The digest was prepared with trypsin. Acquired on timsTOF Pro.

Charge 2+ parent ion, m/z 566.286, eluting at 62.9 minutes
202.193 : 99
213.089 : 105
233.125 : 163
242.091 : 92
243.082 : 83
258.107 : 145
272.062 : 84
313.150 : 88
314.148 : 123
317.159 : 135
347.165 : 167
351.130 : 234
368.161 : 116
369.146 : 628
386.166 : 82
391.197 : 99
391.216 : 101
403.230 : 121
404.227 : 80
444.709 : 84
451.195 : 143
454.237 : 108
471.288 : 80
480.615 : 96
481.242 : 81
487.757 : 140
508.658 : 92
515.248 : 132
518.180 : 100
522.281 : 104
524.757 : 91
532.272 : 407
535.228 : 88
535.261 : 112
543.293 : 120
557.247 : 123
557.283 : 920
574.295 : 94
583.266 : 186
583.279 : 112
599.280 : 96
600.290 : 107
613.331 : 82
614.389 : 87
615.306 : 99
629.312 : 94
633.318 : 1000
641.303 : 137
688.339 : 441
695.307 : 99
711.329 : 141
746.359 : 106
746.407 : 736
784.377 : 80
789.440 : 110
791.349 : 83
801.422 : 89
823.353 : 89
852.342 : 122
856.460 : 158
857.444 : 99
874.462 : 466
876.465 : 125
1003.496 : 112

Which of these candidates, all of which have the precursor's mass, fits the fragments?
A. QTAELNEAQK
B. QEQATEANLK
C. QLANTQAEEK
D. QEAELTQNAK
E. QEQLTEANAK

E.

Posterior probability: 0.99
Marked peaks: y6 at 633.318; p-18^2+ at 557.283; y7 at 746.407; b3-17 at 369.146; y8 at 874.462; y5 at 532.272; b5-17 at 583.266; y8-18 at 856.460; b2 at 258.107; b6-18 at 711.329; y6^2+ at 317.159; y5-17 at 515.248; y4 at 403.230; b3-18 at 368.161; y9 at 1003.496; b5 at 600.290; y6-18 at 615.306; y8-17 at 857.444; b3 at 386.166; b4-18 at 481.242